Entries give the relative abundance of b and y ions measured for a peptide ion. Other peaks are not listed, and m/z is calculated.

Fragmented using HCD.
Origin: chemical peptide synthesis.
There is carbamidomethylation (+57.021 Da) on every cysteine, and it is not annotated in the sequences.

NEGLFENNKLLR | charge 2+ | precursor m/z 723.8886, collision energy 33
175.119: 21 [y1]
244.093: 77 [b2]
288.203: 14 [y2]
301.114: 72 [b3]
379.238: 2 [y6 2+]
401.287: 16 [y3]
414.198: 13 [b4]
443.759: 4 [y7 2+]
517.293: 26 [y8 2+]
529.382: 7 [y4]
561.267: 2 [b5]
573.835: 8 [y9 2+]
602.346: 38 [y10 2+]
643.425: 11 [y5]
666.867: 13 [y11 2+]
757.468: 33 [y6]
886.510: 55 [y7]
1033.579: 100 [y8]
1146.663: 14 [y9]
1159.574: 2 [b10]
1203.684: 46 [y10]
1272.658: 2 [b11]

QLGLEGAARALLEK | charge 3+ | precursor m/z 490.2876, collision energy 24
147.113: 5 [y1]
242.150: 5 [b2]
464.782: 59 [y9 2+]
529.304: 89 [y10 2+]
585.846: 8 [y11 2+]
614.356: 100 [y12 2+]
670.898: 8 [y13 2+]

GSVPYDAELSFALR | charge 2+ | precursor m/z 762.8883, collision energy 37
145.061: 3 [b2]
175.119: 23 [y1]
244.129: 2 [b3]
288.203: 4 [y2]
359.240: 8 [y3]
506.309: 11 [y4]
593.341: 36 [y5]
641.327: 8 [y11 2+]
706.425: 48 [y6]
835.467: 37 [y7]
906.504: 71 [y8]
1021.531: 100 [y9]
1184.595: 65 [y10]
1281.647: 71 [y11]

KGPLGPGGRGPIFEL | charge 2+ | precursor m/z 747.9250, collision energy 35
132.102: 5 [y1]
186.124: 11 [b2]
261.145: 3 [y2]
283.176: 3 [b3]
332.692: 2 [b8 2+]
396.261: 14 [b4]
408.213: 7 [y3]
439.254: 3 [b10 2+]
453.282: 13 [b5]
487.780: 4 [b11 2+]
544.322: 14 [b12 2+]
550.298: 3 [y11 2+]
607.356: 4 [b7]
617.856: 17 [b13 2+]
618.350: 13 [y5]
655.367: 15 [y13 2+]
664.378: 6 [b8]
675.371: 5 [y6]
682.378: 21 [b14 2+]
683.878: 7 [y14 2+]
820.479: 3 [b9]
831.472: 2 [y7]
877.500: 2 [b10]
888.494: 6 [y8]
945.515: 8 [y9]
1042.568: 70 [y10]
1087.637: 4 [b12]
1099.589: 100 [y11]
1212.674: 19 [y12]
1309.726: 8 [y13]
1366.748: 21 [y14]

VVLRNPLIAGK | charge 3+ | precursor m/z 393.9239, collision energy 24
147.113: 3 [y1]
199.144: 10 [b2]
204.134: 9 [y2]
275.171: 13 [y3]
291.690: 3 [b5 2+]
299.700: 5 [y6 2+]
340.216: 6 [b6 2+]
388.255: 29 [y4]
434.772: 3 [y8 2+]
491.314: 100 [y9 2+]
501.340: 2 [y5]
540.848: 40 [y10 2+]
582.372: 19 [b5]
598.392: 1 [y6]
792.509: 2 [b7]

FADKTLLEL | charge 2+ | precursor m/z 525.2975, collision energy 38
132.102: 100 [y1]
219.113: 28 [b2]
261.145: 6 [y2]
334.140: 18 [b3]
374.229: 3 [y3]
395.229: 1 [b7 2+]
462.235: 21 [b4]
563.282: 32 [b5]
676.366: 45 [b6]
716.455: 3 [y6]
789.451: 14 [b7]
831.482: 6 [y7]
902.519: 3 [y8]
918.493: 3 [b8]

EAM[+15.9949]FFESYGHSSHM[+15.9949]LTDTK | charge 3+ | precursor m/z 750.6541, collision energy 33
147.113: 21 [y1]
201.087: 12 [b2]
248.160: 100 [y2]
348.122: 24 [b3]
363.187: 15 [y3]
464.235: 18 [y4]
577.319: 12 [y5]
615.283: 15 [y11 2+]
696.814: 12 [y12 2+]
724.355: 9 [y6]
740.330: 33 [y13 2+]
804.852: 36 [y14 2+]
878.386: 52 [y15 2+]
948.445: 12 [y8]
951.920: 27 [y16 2+]
1035.478: 18 [y9]
1172.536: 3 [y10]